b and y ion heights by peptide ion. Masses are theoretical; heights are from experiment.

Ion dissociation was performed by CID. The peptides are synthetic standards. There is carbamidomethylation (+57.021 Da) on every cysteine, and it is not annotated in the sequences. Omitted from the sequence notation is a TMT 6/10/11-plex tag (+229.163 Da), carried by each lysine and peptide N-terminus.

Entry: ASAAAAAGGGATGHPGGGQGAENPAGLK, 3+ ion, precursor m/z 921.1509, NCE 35
301.207,3 b1
376.276,14 y1
388.239,4 b2
459.276,18 b3
489.360,5 y2
530.314,12 b4
543.311,3 y9^2
546.381,12 y3
601.351,16 b5
607.341,1 y10^2
617.418,8 y4
635.851,3 y11^2
640.831,29 b14^2
664.362,1 y12^2
672.388,18 b6
689.357,3 b15^2
692.873,1 y13^2
714.471,39 y5
717.868,5 b16^2
741.399,49 y14^2
743.425,16 b7
746.379,8 b17^2
774.889,3 b18^2
800.446,9 b8
809.929,7 y15^2
828.514,25 y6
838.439,17 y16^2
838.919,12 b19^2
857.468,100 b9
867.430,12 b20^2
888.963,26 y17^2
902.948,33 b21^2
952.992,5 y19^2
957.557,9 y7
967.469,18 b22^2
981.503,5 y20^2
985.526,11 b11
1010.014,12 y21^2
1024.491,30 b23^2
1028.594,4 y8
1045.532,8 y22^2
1073.017,4 b24^2
1081.051,5 y23^2
1085.615,12 y9
1086.574,17 b12
1108.536,9 b25^2
1116.570,8 y24^2
1137.047,8 b26^2
1143.596,17 b13
1152.088,8 y25^2
1187.607,4 y26^2
1193.589,11 b27^2
1213.674,3 y10
1231.123,12 y27^2
1270.695,5 y11
1280.654,36 b14
1327.717,5 y12
1384.738,4 y13
1481.791,45 y14

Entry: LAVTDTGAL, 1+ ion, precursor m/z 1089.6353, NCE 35
414.291,2 b2
513.360,52 b3
614.407,27 b4
729.434,50 b5
747.388,3 y8
830.482,51 b6
887.504,71 b7
958.541,100 b8

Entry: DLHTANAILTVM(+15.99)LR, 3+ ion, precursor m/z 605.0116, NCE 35
288.203,1 y2
298.174,3 b3^2
345.197,5 b1
348.698,7 b4^2
384.216,7 b5^2
435.238,4 y3
441.238,28 b6^2
458.281,3 b2
476.756,100 b7^2
533.298,45 b8^2
534.307,14 y4
589.840,24 b9^2
595.340,6 b3
635.354,27 y5
640.364,5 b10^2
696.388,1 b4
734.919,3 y13^2
748.439,49 y6
763.416,3 b12^2
767.425,2 b5
861.523,16 y7
932.560,5 y8
952.505,1 b7
1046.603,7 y9
1117.640,1 y10

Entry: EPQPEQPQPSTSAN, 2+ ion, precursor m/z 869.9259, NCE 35
291.130,1 y3
359.213,10 b1
392.178,2 y4
576.262,44 y6
584.324,44 b3
801.374,73 y8
810.419,19 b5
929.432,13 y9
938.478,100 b6
1035.531,2 b7
1155.528,33 y11
1163.589,73 b8
1347.674,3 b10
1380.639,9 y13
1448.722,5 b11

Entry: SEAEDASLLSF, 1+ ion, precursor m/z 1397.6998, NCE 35
446.245,6 b2
517.282,4 b3
646.325,12 b4
761.352,76 b5
832.389,29 b6
919.421,47 b7
1032.505,64 b8
1145.589,100 b9
1232.621,48 b10